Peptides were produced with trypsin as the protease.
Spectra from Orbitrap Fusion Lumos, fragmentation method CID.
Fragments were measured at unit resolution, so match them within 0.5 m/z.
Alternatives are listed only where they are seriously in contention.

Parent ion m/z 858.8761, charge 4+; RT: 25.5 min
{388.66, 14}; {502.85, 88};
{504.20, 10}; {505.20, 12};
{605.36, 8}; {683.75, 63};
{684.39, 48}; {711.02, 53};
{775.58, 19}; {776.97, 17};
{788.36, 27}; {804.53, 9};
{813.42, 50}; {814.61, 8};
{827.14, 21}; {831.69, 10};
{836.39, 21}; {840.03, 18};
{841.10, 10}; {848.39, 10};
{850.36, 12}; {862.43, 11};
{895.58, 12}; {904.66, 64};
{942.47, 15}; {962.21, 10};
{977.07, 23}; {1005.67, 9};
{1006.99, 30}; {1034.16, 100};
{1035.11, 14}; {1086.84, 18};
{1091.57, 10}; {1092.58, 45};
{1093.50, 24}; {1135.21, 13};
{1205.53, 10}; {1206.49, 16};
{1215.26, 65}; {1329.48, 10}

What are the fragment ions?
{"b4^2": 388.66, "b6^2": 502.85, "y2": 504.20, "b2": 505.20, "y3": 605.36, "b9^2": 683.75, "y9^2": 711.02, "y10^2": 775.58, "b12-H2O^2 or y18-H2O^3": 804.53, "b12^2": 813.42, "y11^2": 840.03, "y5": 862.43, "y12-H2O^2": 895.58, "y12^2": 904.66, "b14^2": 942.47, "y13^2": 962.21, "y22^3 or b22^3": 977.07, "y14^2": 1005.67, "b15^2": 1006.99, "y15^2": 1034.16, "b16^2": 1086.84, "y16^2": 1091.57, "y17^2": 1135.21, "y18^2": 1215.26, "y20^2": 1329.48}

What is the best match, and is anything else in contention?
[TMT6plex]-C[Carbamidomethyl]DRDLDC[Carbamidomethyl]SDGSDEEEC[Carbamidomethyl]RIEPC[Carbamidomethyl]TQK[TMT6plex]
Est. probability: 0.99

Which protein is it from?
CD320 antigen (CD320, Q9NPF0), residues 74 to 97.

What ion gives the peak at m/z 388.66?
That peak, m/z 388.66, is b4^2: the first 4 residues (CDRD), charge 2+.

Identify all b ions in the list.
b2, b4, b6, b9, b12, b14, b15 and b16.

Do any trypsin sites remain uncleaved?
Missed sites: 2, after R3 and R17.